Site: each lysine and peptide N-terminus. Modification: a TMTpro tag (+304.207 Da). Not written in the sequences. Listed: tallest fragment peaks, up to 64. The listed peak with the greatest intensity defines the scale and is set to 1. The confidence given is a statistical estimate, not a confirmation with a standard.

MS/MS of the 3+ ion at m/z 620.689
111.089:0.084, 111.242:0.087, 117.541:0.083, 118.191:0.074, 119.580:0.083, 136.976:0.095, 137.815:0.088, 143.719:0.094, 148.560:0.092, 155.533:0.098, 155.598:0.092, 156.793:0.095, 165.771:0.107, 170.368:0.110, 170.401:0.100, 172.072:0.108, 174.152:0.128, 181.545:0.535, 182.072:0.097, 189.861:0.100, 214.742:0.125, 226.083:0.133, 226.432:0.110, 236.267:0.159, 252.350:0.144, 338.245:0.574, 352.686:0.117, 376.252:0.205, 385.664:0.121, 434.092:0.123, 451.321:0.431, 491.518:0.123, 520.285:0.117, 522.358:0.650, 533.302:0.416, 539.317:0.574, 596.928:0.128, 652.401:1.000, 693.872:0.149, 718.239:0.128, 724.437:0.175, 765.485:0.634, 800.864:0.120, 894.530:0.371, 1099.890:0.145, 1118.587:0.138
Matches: {"AYLLENGACVAK": 0.99}
Modified residues: only the fixed ones; Calculated monoisotopic mass: 1859.0472 Da; Explained intensity: 44%; Bond coverage: 8 of 11; From protein: Regulating synaptic membrane exocytosis protein 3 (Rims3, Q80U57); Location: 196-207; Taxon: Mus musculus; Precursor neutral mass: 1859.045 Da; Order not fixed by the main ion series: N6-A8, C9-V10
Explained peaks:
- 652.401: b3
- 522.358: y2
- 765.485: b4
- 539.317: b2
- 451.321: y1
- 894.530: b5
- 376.252: b1
- 724.437: y4
- 172.072: internal-NG

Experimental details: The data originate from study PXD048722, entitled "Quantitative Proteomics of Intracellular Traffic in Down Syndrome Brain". Species: Mus musculus. Sample conditions: strain: Ts65Dn x B6C3F1 offspring; material: cerebral cortex synaptic fraction; extract: Triton-insoluble synaptic fraction. Peptides were produced with trypsin as the protease. Measurements were performed with Orbitrap Fusion as the instrument.